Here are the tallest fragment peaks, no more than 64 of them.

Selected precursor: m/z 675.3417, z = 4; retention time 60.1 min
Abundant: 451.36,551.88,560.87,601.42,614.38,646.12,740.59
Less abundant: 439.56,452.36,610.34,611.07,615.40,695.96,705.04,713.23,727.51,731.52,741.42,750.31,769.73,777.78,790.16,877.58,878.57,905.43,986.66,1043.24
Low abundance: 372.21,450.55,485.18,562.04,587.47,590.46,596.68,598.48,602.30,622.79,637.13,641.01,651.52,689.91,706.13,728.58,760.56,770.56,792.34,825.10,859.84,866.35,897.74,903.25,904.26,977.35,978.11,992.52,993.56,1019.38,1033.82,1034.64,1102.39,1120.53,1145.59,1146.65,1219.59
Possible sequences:
1. [+304.2054]-GAEDDLNTVAAGTM[+15.9949]TGM[+15.9949]LYK[+304.2054] [high, 99%]
Mods: an iTRAQ 8-plex tag on the N-terminus, oxidation on M14, oxidation on M17 and an iTRAQ 8-plex tag on K20; Monoisotopic mass: 2697.3451 Da; Matched intensity: 55%; Bonds covered: 11 of 19; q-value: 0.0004; Neutral mass: 2697.338 Da; Stretches of unproven order: G1-D5, A11-G12, M14-M17
Assignments:
  451.36 y(1)
  452.36 y(1) isotope
  560.87 b(8)++
  590.46 y(7)++
  614.38 y(2)
  615.40 y(2) isotope
  637.13 b(10)-H2O++
  641.01 y(8)++
  646.12 b(10)++
  705.04 y(10)++
  727.51 y(3)
  728.58 y(3) isotope
  731.52 y(11)-H2O++
  740.59 y(11)++
  760.56 b(13)++
  790.16 y(12)++
  792.34 b(5)
  825.10 b(14)-H2O++
  897.74 y(14)++
  905.43 b(6)
  986.66 b(17)++
  1019.38 b(7)
  1043.24 b(18)++
  1120.53 b(8)
  1219.59 b(9)

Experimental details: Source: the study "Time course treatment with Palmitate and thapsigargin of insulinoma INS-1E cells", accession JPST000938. The sample was obtained from Rattus rattus. Experimental condition: material: INS-1E insulinoma cells; strain: INS-1E. Protease: trypsin. Spectra from LTQ Orbitrap Velos, fragmentation method CID. MS2 resolution: low (0.5 m/z tolerance).